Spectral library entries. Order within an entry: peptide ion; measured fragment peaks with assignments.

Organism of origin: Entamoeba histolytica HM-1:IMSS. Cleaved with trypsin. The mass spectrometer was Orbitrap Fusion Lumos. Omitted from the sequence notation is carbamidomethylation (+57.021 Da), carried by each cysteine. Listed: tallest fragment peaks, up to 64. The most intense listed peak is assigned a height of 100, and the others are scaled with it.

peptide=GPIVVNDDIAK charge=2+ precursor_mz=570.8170
> 120.0808	14
> 127.0865	63 (a2)
> 129.1022	39 (y1-H2O)
> 130.0861	14 (y1-NH3)
> 133.0431	5
> 136.0756	27
> 143.1180	3
> 147.1128	25 (y1)
> 155.0815	100 (b2)
> 157.1335	7 (int. IA-CO)
> 175.1190	14
> 183.1491	13 (int. PI-CO)
> 185.1286	8 (int. IA)
> 185.1649	7 (int. IV-CO)
> 187.1077	4
> 200.1395	3 (y2-H2O)
> 201.1235	6 (y2-NH3)
> 211.1446	4 (int. PI)
> 213.0875	4
> 213.1600	4 (int. IV)
> 218.1498	14 (y2)
> 228.1345	3
> 230.0779	4 (int. ND)
> 230.1137	4
> 230.1504	5
> 234.1453	5
> 240.1711	20 (a3)
> 244.2132	26
> 255.1456	3
> 268.1656	36 (b3)
> 294.1485	6
> 294.1814	5
> 296.1062	7
> 300.2031	12
> 303.2142	5
> 322.2129	3
> 331.2344	8 (y3)
> 339.2390	15 (a4)
> 345.1026	11 (int. NDD)
> 367.2339	10 (b4)
> 399.3083	4
> 444.1729	12 (int. VNDD)
> 446.2599	7 (y4)
> 458.1884	5 (int. NDDI)
> 488.2494	6
> 506.2598	10
> 543.2416	8
> 552.2491	5
> 557.2568	6
> 561.2893	9 (y5)
> 638.3140	7
> 656.3234	4
> 675.3312	23 (y6)
> 684.4006	12
> 751.4014	4
> 771.4357	4
> 774.3985	57 (y7)
> 816.3882	4
> 873.4663	63 (y8)
> 885.4816	7
> 899.4959	4
> 956.5118	9
> 986.5517	19 (y9)
> 1027.5524	5
Confidence: 0.99

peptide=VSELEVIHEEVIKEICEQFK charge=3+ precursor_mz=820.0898
> 169.0969	22 (b2-H2O)
> 169.1336	13
> 173.1283	13
> 175.1192	17
> 185.1282	13
> 185.1660	19
> 187.0705	17
> 187.1078	29 (b2)
> 197.1277	15
> 199.0716	23
> 201.1239	34
> 204.1339	15
> 207.1128	23
> 215.1395	40
> 217.0820	22
> 221.3504	13
> 227.1030	18
> 229.1190	18
> 233.1301	21
> 235.1068	15
> 243.1335	33
> 244.1666	14
> 244.2135	100
> 294.1811	16 (y2)
> 298.1396	46 (b3-H2O)
> 300.1564	14
> 300.2035	43
> 316.1493	28 (b3)
> 330.1663	25 (int. SEL)
> 332.1646	27
> 404.2282	23 (y3-H2O)
> 431.2400	17
> 459.2095	23 (int. SELE)
> 491.2772	14
> 508.2201	13
> 576.5656	13
> 711.3143	19 (y5)
> 776.3884	15 (y12(2+))
> 782.0657	13
> 787.0618	18 (y19(3+))
> 787.3964	30 (y19(3+) iso1)
> 787.9301	15
> 795.4691	15
> 824.4045	19 (y6)
> 844.9166	37 (y13(2+))
> 888.4947	14
> 901.4635	24 (y14(2+))
> 901.9576	46 (y14(2+) iso1)
> 949.4888	21
> 950.9927	33 (y15(2+))
> 953.4411	25 (y7)
> 1015.5186	47 (y16(2+))
> 1016.5393	37
> 1072.0536	23 (y17(2+))
> 1072.5609	36 (y17(2+) iso1)
> 1081.5327	25 (y8)
> 1128.6237	18
> 1136.5795	18 (y18(2+))
> 1165.5787	27 (b10)
> 1180.0967	22 (y19(2+))
> 1448.7334	17
> 1551.7781	19 (y12)
> 1688.8300	17 (y13)
> 2086.5413	16
Confidence: 0.99

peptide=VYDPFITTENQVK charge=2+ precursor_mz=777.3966
> 157.1335	3
> 175.1189	4
> 183.1127	6
> 185.0921	8 (int. DP-CO)
> 187.1440	3 (int. IT-CO)
> 201.1231	3
> 213.0873	10 (int. DP)
> 215.1389	6 (int. IT)
> 217.1337	36
> 233.1649	4
> 235.1442	57 (a2)
> 243.1091	4 (int. NQ)
> 244.2132	22
> 245.1285	48 (b2-H2O)
> 246.1811	4 (y2)
> 258.1450	3
> 263.1392	19 (b2)
> 274.1220	8
> 279.0976	11 (int. YD)
> 300.2031	15
> 338.6598	6
> 342.1774	3 (int. NQV)
> 357.2129	3 (y3-NH3)
> 358.2124	17 (int. PFI)
> 360.1556	27 (b3-H2O)
> 374.2395	4 (y3)
> 378.1662	20 (b3)
> 418.6758	8
> 432.6722	4
> 441.2498	3
> 443.7112	4
> 459.2601	3 (int. PFIT)
> 471.2544	3 (y4-NH3)
> 473.1993	3 (int. TENQ)
> 473.2405	6 (int. DPFI)
> 475.2211	3 (b4)
> 488.2831	16 (y4)
> 489.2148	6
> 574.2391	5
> 588.8163	19 (y10(2+))
> 617.3256	12 (y5)
> 622.2863	4 (b5)
> 673.3110	4
> 676.3120	21
> 718.3732	28 (y6)
> 735.3696	3 (b6)
> 786.3882	3
> 801.4067	4 (y7-H2O)
> 802.3986	5 (y7-NH3)
> 803.3891	5
> 819.4199	100 (y7)
> 931.4468	5
> 932.5049	55 (y8)
> 934.4954	3
> 1030.5261	4
> 1079.5717	26 (y9)
> 1111.5634	3
> 1159.6077	6 (y10-NH3)
> 1176.6254	64 (y10)
> 1185.4691	4
> 1192.5022	5
> 1256.4994	5
> 1291.6542	25 (y11)
> 1454.7102	3 (y12)
Confidence: 0.99